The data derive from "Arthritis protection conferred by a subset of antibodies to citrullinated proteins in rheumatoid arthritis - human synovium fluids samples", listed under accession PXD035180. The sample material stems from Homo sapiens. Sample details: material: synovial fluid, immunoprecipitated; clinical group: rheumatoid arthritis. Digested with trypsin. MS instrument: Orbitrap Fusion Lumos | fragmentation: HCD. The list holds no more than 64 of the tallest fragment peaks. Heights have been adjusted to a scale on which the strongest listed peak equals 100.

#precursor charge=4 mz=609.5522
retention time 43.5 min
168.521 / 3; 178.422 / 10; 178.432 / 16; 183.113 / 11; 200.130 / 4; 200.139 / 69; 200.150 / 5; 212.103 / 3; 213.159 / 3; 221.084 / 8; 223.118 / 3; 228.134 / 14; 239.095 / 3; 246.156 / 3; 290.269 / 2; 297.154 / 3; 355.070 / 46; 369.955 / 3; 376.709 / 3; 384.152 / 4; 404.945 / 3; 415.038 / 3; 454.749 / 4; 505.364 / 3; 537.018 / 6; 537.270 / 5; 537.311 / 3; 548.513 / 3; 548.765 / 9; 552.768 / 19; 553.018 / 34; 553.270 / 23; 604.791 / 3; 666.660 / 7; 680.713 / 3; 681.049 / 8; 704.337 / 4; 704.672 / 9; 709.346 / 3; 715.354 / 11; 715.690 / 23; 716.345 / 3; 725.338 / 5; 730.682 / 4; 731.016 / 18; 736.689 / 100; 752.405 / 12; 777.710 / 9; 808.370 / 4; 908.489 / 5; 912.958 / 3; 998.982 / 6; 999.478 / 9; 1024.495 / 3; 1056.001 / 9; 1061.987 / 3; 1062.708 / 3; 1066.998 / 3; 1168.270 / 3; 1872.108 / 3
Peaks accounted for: 200.14 (a2); 228.13 (b2); 246.16 (y2); 376.71 (y6^2); 384.15 (int(PNGD)); 454.75 (y8^2); 537.31 (y4); 552.77 (y19^4); 553.02 (y19^4 M+1); 553.27 (y19^4 M+2); 704.34 (y18^3); 704.67 (y18^3 M+1); 730.68 (b19^3); 736.69 (y19^3); 752.41 (y6); 908.49 (y8); 912.96 (y15^2); 998.98 (y17^2); 999.48 (y17^2 M+1); 1056.00 (y18^2)
Possible sequences:
1) NLPNGDFRYTTTM[+15.9949]GVNTYKAR	90%
PTMs: oxidation on M13
Molecular formula: C105H163N31O34S
Calculated mass: 2434.1699 Da
Matched intensity: 56%
Order taken from the database: N1-L2, G5-D6, F7-M13, G14-V15, N16-T17, Y18-K19, A20-R21